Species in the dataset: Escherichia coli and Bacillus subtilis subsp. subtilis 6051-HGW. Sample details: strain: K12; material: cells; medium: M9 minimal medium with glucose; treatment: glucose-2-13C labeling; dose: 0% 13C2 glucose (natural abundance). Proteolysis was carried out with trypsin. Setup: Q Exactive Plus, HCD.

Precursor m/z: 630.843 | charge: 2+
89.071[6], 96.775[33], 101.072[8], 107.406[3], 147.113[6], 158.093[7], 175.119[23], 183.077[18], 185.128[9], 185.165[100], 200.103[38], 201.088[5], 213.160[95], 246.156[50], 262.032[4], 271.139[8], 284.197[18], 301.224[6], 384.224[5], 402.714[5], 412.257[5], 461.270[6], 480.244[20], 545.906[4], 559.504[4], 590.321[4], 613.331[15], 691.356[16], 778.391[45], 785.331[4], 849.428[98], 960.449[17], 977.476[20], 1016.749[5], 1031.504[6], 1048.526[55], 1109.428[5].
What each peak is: 147.113 = y1 +K, 461.270 = y4 +NTV, 590.321 = y5 +E, 691.356 = y6 +T, 778.391 = y7 +S, 849.428 = y8 +A, 977.476 = y9 +Q, 1048.526 = y10 +A, 213.160 = b2 +VL, 284.197 = b3 +A, 412.257 = b4 +Q, 960.449 = y9-NH3, 480.244 = y9-H2O^2, 1031.504 = y10-NH3, 185.165 = a2, 185.128 = int LA, 200.103 = int AQ, 271.139 = int AQA, 384.224 = int LAQA, 101.072 = imm. Q
Call: VLAQASTENTVK - 99%
Modified residues: none
Explained intensity: 75%
Bond coverage: 8 of 11
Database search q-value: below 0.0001
Observed mass: 1259.671 Da